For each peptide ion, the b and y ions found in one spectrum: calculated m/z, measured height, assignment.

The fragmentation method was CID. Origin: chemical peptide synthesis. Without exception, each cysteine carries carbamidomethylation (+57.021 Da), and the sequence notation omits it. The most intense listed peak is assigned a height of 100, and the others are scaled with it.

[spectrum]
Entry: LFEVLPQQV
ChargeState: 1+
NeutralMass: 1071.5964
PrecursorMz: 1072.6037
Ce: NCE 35
mass | Abund | assignment
--- | --- | ---
955.525 | 29 | b8
827.466 | 6 | b7
812.451 | 2 | y7
699.408 | 2 | b6
683.409 | 3 | y6
602.355 | 7 | b5
584.340 | 15 | y5
489.271 | 2 | b4
471.256 | 100 | y4

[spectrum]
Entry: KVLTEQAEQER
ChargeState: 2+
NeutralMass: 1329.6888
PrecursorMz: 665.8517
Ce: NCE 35
mass | Abund | assignment
--- | --- | ---
1202.601 | 41 | y10
1156.584 | 9 | b10
1103.533 | 100 | y9
1027.542 | 5 | b9
990.449 | 82 | y8
899.483 | 14 | b8
889.401 | 47 | y7
770.441 | 8 | b7
760.358 | 45 | y6
699.404 | 9 | b6
632.300 | 33 | y5
601.804 | 5 | y10(2+)
571.345 | 14 | b5
561.263 | 19 | y4
552.270 | 5 | y9(2+)
495.728 | 3 | y8(2+)
442.302 | 5 | b4
432.220 | 20 | y3
341.255 | 7 | b3
304.162 | 5 | y2
228.171 | 4 | b2

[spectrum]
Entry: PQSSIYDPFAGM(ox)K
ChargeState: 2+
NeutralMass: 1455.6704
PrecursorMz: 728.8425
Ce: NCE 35
mass | Abund | assignment
--- | --- | ---
1310.572 | 2 | b12
1231.566 | 51 | y11
1163.537 | 2 | b11
1144.534 | 14 | y10
1106.515 | 5 | b10
1057.502 | 11 | y9
1035.478 | 3 | b9
944.418 | 59 | y8
888.410 | 2 | b8
791.357 | 61 | b7
781.355 | 21 | y7
680.316 | 4 | y12(2+)
676.330 | 9 | b6
666.328 | 100 | y6
616.287 | 2 | y11(2+)
569.275 | 2 | y5
513.267 | 9 | b5
472.713 | 1 | y8(2+)
422.207 | 4 | y4
400.183 | 4 | b4
351.170 | 4 | y3
313.151 | 14 | b3
226.119 | 11 | b2

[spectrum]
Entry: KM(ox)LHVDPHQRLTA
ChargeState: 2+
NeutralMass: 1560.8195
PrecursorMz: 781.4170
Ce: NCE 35
mass | Abund | assignment
--- | --- | ---
1286.696 | 3 | y11
1173.612 | 4 | y10
1036.553 | 4 | y9
974.488 | 1 | b8
937.485 | 11 | y8
822.458 | 100 | y7
740.376 | 61 | b6
736.893 | 16 | b12(2+)
717.370 | 11 | y12(2+)
686.369 | 8 | b11(2+)
643.852 | 3 | y11(2+)
629.827 | 3 | b10(2+)
625.349 | 4 | b5
588.346 | 3 | y5
587.310 | 3 | y10(2+)
526.281 | 1 | b4
460.288 | 1 | y4

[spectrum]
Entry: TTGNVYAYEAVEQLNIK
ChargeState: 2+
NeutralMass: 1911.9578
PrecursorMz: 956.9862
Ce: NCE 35
mass | Abund | assignment
--- | --- | ---
1766.859 | 7 | b16
1710.870 | 2 | y15
1653.848 | 6 | y14
1539.733 | 24 | b14
1440.737 | 100 | y12
1426.649 | 11 | b13
1298.590 | 12 | b12
1277.674 | 78 | y11
1206.636 | 89 | y10
1169.547 | 24 | b11
1070.479 | 14 | b10
1043.573 | 69 | y9
999.442 | 12 | b9
914.531 | 62 | y8
906.462 | 1 | y16(2+)
870.399 | 11 | b8
855.938 | 3 | y15(2+)
843.493 | 47 | y7
744.425 | 88 | y6
720.872 | 1 | y12(2+)
707.336 | 12 | b7
636.299 | 12 | b6
615.382 | 26 | y5
487.324 | 22 | y4
473.235 | 18 | b5
374.240 | 27 | y3

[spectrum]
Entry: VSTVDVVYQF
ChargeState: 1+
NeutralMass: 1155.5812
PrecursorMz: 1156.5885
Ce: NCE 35
mass | Abund | assignment
--- | --- | ---
1057.520 | 2 | y9
991.509 | 100 | b9
970.488 | 8 | y8
869.440 | 3 | y7
863.451 | 35 | b8
770.372 | 7 | y6
700.388 | 50 | b7
655.345 | 12 | y5
601.319 | 28 | b6
556.277 | 11 | y4
502.251 | 7 | b5
457.208 | 7 | y3